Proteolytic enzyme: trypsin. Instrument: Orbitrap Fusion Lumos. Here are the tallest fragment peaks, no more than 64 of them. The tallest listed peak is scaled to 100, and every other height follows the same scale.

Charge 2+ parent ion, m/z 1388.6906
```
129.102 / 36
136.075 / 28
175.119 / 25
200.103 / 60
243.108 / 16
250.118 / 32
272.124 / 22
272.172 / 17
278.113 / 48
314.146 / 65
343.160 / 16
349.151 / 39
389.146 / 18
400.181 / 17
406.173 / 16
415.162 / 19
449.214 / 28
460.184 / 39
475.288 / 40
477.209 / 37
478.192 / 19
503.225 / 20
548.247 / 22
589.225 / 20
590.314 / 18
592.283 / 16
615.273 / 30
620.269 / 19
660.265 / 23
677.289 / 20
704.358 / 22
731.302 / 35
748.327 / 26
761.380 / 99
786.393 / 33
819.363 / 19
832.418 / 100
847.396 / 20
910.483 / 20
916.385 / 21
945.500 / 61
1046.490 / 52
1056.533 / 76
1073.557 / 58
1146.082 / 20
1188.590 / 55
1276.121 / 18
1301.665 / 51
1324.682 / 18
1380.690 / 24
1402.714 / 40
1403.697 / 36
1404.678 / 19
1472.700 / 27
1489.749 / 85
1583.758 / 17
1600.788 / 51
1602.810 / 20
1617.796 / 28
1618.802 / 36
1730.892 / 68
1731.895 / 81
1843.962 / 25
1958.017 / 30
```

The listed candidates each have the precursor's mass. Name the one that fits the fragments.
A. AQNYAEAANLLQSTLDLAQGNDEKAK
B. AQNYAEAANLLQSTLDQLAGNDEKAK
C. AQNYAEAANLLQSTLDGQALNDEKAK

Option B.

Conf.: 99%
Peak assignments: y1-H2O at 129.10, imm. Y at 136.08, b2 at 200.10, int(QN) at 243.11, int(NY-CO) at 250.12, int(AEA) at 272.12, int(NY) at 278.11, b3 at 314.15, int(AEAA) at 343.16, int(NYA) at 349.15, int(QNY) at 406.17, a4 at 449.21, b4-NH3 at 460.18, y4 at 475.29, b4 at 477.21, int(NYAE) at 478.19, b5 at 548.25, y5 at 590.31, b6-NH3 at 660.27, b6 at 677.29, y6 at 704.36, b7-NH3 at 731.30, b7 at 748.33, y7 at 761.38, b8 at 819.36, y8 at 832.42, b9-NH3 at 916.39, y9 at 945.50, b10 at 1046.49, y10-NH3 at 1056.53, y10 at 1073.56, y11 at 1188.59, y12 at 1301.67, y13 at 1402.71, y14 at 1489.75, y15-NH3 at 1600.79, y15 at 1617.80, y15 iso1 at 1618.80, y16 at 1730.89, y16 iso1 at 1731.90, y17 at 1843.96, y18 at 1958.02